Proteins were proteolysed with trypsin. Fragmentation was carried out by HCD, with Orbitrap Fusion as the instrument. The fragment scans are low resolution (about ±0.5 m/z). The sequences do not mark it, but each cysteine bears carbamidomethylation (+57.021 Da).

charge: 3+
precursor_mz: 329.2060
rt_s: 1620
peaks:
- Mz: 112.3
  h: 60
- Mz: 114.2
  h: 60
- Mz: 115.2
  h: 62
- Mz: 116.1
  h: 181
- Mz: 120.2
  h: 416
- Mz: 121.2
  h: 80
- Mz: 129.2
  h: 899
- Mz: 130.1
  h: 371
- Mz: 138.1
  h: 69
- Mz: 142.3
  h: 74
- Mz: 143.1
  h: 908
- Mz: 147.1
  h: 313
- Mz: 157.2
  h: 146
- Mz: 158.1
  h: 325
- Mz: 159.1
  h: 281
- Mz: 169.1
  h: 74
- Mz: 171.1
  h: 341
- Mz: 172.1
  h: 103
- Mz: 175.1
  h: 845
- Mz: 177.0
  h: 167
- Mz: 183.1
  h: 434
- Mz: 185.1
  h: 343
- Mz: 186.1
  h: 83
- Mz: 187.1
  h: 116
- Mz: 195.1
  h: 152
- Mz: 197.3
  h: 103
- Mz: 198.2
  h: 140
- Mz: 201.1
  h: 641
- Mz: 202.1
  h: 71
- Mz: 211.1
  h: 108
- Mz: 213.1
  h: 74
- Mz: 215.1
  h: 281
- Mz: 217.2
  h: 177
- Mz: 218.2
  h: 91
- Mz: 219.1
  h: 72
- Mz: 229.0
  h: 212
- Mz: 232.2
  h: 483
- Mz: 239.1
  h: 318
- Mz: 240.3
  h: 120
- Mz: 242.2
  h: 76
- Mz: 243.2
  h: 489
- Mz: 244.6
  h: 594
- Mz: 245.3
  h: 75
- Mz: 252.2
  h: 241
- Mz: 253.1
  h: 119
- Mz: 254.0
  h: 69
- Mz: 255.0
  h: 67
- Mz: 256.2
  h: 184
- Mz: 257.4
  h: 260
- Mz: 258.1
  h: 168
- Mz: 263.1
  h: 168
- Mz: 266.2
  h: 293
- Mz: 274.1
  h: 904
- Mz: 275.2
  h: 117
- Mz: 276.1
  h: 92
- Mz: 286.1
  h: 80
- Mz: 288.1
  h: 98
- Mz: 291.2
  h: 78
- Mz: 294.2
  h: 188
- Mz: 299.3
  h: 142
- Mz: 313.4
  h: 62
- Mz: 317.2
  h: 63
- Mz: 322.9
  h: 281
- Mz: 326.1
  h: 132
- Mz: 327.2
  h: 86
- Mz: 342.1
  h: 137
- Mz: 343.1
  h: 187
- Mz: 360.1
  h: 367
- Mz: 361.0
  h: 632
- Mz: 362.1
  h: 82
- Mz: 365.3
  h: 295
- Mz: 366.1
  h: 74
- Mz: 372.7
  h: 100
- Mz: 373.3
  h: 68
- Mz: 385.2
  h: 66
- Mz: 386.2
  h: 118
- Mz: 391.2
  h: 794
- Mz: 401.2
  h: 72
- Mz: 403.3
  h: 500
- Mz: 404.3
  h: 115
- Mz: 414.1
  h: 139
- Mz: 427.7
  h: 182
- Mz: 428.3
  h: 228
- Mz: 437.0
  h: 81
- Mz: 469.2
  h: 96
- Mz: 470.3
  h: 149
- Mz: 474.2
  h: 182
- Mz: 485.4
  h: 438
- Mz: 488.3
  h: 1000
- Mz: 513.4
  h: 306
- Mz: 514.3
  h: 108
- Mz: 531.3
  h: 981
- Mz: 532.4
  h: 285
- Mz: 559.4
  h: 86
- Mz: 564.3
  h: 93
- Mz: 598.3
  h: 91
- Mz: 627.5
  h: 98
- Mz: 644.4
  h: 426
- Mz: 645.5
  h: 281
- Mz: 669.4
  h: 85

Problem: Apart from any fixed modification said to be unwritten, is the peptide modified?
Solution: Negative.

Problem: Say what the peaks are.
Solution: y1+ (175.1), y2+ (274.1), y3+ (403.3), y4+ (531.3), y4++ (266.2), y5+ (644.4), y5++ (322.9), y7++ (437.0), b2+ (243.2), b3+ (342.1), y2-H2O+ (256.2), y3-H2O+ (385.2), y3-NH3+ (386.2), a2+ (215.1), y3+ isotope (404.3), y4+ isotope (532.4)

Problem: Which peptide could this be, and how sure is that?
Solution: IEVIKEVR
ID confidence: 99%
Runners-up: none